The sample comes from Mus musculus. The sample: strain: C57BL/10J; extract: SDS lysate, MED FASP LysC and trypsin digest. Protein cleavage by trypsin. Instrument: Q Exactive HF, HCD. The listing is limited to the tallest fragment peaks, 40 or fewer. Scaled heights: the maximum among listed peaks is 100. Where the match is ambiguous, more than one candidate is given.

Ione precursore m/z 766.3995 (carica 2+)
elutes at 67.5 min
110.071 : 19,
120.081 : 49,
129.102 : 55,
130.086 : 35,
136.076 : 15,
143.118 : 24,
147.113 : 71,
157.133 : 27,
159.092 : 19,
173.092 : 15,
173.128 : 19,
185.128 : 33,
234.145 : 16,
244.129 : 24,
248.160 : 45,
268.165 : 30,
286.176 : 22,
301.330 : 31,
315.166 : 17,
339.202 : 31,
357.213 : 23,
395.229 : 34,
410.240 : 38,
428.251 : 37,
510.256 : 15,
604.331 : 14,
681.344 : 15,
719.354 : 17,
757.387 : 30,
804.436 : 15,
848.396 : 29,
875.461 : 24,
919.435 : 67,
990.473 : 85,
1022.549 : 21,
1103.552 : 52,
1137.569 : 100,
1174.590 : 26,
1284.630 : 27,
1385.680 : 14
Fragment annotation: 120.081 is F immonium, 129.102 is y1-H2O, 130.086 is y1-NH3, 136.076 is Y immonium, 143.118 is a2, 147.113 is y1, 248.160 is y2, 395.229 is y3, 510.256 is y4, 681.344 is y11(2+), 757.387 is p-H2O(2+), 804.436 is b7, 1022.549 is b9, 1137.569 is b10, 1284.630 is b11, 1385.680 is b12
Proposed peptide: AVSYRQVAFDFTK (confidence 99%)
PTMs: none; Elemental formula: C71H106N18O20; Calculated mass: 1530.7831 Da; Bonds covered: 6 of 12; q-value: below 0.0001